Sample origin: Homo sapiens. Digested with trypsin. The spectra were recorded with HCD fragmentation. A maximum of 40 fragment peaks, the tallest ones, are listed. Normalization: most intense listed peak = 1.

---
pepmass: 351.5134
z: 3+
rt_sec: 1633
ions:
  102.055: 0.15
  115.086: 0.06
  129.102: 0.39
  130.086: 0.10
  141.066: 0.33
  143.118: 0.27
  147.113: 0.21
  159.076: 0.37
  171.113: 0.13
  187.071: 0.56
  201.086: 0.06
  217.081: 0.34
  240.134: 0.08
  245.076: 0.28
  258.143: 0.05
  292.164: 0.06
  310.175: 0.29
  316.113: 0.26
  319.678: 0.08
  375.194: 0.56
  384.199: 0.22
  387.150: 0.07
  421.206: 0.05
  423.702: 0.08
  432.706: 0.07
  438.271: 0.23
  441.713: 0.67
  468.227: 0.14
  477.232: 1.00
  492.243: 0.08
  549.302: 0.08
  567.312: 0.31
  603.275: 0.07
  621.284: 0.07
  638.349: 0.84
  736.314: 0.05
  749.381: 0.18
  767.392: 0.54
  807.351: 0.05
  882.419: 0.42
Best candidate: VADEAEKYK
Estimated probability: 0.99
Other possibilities: none found
Modified residues: none; Elemental formula: C46H73N11O17; Error: -0.2 ppm; Matched intensity: 92%; Backbone bonds with an ion: 8 of 8; Protein: Ficolin-1 (FCN1, O00602); Taxon: Homo sapiens; Measured neutral mass: 1051.518 Da; Order not fixed by the main ion series: none
Interpreted peaks:
| m/z | ion |
|---|---|
| 147.113 | y1 |
| 310.175 | y2 |
| 438.271 | y3 |
| 567.312 | y4 |
| 638.349 | y5 |
| 319.678 | y5^2 |
| 767.392 | y6 |
| 384.199 | y6^2 |
| 882.419 | y7 |
| 441.713 | y7^2 |
| 477.232 | y8^2 |
| 171.113 | b2 |
| 129.102 | y1-H2O |
| 130.086 | y1-NH3 |
| 292.164 | y2-H2O |
| 549.302 | y4-H2O |
| 749.381 | y6-H2O |
| 375.194 | y6-H2O^2 |
| 432.706 | y7-H2O^2 |
| 468.227 | y8-H2O^2 |
| 143.118 | a2 |
| 258.143 | a3 |
| 159.076 | int(AD-CO) |
| 187.071 | int(AD) |
| 201.086 | int(EA) |
| 217.081 | int(DE-CO) |
| 245.076 | int(DE) |
| 316.113 | int(ADE) |
| 387.150 | int(ADEA) |
| 421.206 | int(EKY) |
| 492.243 | int(AEKY) |
| 102.055 | imm. E |